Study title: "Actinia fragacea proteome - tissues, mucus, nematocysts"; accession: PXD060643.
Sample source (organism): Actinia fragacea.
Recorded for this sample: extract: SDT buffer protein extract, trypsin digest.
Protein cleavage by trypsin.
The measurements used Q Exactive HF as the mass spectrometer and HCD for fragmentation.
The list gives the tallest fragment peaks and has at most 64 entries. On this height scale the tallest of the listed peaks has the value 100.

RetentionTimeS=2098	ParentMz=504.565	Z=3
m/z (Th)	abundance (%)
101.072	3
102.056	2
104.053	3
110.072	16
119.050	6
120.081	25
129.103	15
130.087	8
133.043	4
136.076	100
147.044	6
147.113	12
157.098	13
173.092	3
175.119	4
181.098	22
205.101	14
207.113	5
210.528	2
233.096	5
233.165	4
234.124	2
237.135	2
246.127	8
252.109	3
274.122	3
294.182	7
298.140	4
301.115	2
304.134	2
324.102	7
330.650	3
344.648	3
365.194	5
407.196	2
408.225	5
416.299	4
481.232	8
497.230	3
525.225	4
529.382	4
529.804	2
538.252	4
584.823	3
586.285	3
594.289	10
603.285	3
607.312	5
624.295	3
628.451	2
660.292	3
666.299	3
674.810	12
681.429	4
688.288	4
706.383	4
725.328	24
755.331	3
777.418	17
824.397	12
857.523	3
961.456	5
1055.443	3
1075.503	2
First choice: YC[Carbamidomethyl]LNHVMGENFK
Probability correct: 99%
Molecular formula: C66H98N18O19S2
Calculated monoisotopic mass: 1510.6697 Da
Explained intensity: 66%
Backbone bonds with an ion: 10 of 11
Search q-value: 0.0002
Precursor neutral mass: 1510.673 Da
Order not fixed by the main ion series: G8-E9
Fragment matches: immonium E = 102.056 | immonium M = 104.053 | immonium H = 110.072 | immonium F = 120.081 | y1-H2O = 129.103 | y1-NH3 = 130.087 | immonium C(cam) = 133.043 | immonium Y = 136.076 | y1 = 147.113 | internal HV = 237.135 | internal C[Carbamidomethyl]L-CO = 246.127 | internal NH = 252.109 | internal C[Carbamidomethyl]L = 274.122 | y2 = 294.182 | internal GEN = 301.115 | b2 = 324.102 | b5^2+ = 344.648 | internal LNH = 365.194 | y3 = 408.225 | y8^2+ = 481.232 | internal C[Carbamidomethyl]LNH = 525.225 | y9^2+ = 538.252 | y10-NH3^2+ = 586.285 | y5 = 594.289 | a5 = 660.292 | y11-NH3^2+ = 666.299 | y11^2+ = 674.810 | b5 = 688.288 | y6 = 725.328 | y7 = 824.397 | y8 = 961.456 | y9 = 1075.503